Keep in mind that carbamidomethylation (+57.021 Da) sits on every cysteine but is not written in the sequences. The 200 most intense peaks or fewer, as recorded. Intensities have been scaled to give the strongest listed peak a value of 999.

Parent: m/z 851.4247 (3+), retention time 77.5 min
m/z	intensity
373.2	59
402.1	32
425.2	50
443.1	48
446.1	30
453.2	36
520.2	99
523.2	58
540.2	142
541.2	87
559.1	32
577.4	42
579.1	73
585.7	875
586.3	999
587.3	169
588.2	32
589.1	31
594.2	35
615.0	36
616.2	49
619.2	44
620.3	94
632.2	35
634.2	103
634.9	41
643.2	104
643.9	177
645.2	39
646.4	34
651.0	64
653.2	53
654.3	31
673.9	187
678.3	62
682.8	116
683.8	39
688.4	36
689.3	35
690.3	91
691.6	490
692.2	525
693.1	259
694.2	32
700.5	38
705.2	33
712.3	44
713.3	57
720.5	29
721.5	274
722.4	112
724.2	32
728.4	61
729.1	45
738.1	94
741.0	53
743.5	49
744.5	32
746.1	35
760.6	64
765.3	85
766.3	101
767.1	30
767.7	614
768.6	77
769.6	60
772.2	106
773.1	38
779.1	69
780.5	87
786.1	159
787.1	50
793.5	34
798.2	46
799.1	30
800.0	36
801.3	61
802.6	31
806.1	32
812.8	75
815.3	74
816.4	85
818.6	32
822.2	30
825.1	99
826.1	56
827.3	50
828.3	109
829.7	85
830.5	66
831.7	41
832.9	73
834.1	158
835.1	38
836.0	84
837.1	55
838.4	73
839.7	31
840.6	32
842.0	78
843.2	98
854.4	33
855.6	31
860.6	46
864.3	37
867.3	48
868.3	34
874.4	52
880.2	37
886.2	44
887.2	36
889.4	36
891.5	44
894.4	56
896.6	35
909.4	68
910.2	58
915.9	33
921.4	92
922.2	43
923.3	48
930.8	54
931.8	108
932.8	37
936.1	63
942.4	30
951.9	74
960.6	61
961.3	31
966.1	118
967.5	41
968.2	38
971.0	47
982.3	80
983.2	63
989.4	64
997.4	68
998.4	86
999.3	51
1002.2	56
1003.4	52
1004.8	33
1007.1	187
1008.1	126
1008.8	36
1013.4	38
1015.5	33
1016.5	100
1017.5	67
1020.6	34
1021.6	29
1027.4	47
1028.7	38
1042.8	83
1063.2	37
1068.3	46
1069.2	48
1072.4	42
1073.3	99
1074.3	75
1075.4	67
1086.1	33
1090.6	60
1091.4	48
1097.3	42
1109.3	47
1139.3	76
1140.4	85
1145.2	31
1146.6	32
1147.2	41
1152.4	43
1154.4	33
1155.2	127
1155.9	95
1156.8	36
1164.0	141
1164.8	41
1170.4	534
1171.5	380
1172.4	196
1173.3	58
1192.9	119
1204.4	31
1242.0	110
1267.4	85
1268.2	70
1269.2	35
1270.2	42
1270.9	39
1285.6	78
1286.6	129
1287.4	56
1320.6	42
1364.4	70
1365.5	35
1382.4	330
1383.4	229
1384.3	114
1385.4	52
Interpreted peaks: y3+ 373.2 | y4+ 520.2 | b6+ 540.2 | y10++ 586.3 | b13++ 634.2 | y11++ 643.2 | b14-H2O++ 682.8 | y6+ 690.3 | b14++ 692.2 | b8+ 766.3 | b8+ 13C 767.1 | y14++ 786.1 | y15++ 843.2 | b9+ 867.3 | b9+ 13C 868.3 | b18++ 931.8 | b10+ 982.3 | b10+ 13C 983.2 | y18++ 1007.1 | y8+ 1016.5 | y8+ 13C 1017.5 | y19++ 1042.8 | y9+ 1073.3 | y9+ 13C 1074.3 | b12+ 1154.4 | y22++ 1155.2 | y10+ 1170.4 | y10+ 13C 1171.5 | b13+ 1267.4 | b13+ 13C 1268.2 | y11+ 1285.6 | b14+ 1382.4 | b14+ 13C 1383.4
Shortlist: {"DKPAGAPETDN[+0.9840]GLDPGYYAVFILK": "highly likely"}
PTMs: deamidation on N11; Formula: C117H174N26O38; Calculated monoisotopic mass: 2551.2482 Da; Error: +1.6 ppm; Bonds covered: 14 of 23; Observed mass: 2551.252 Da; Order not fixed by the main ion series: D1-K2, P3-G5, P7-E8, N11-G12, A19-V20, I22-K24

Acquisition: The sample was digested using trypsin. The technique used to fragment the peptides was CID. Fragment m/z values are accurate only to about 0.5.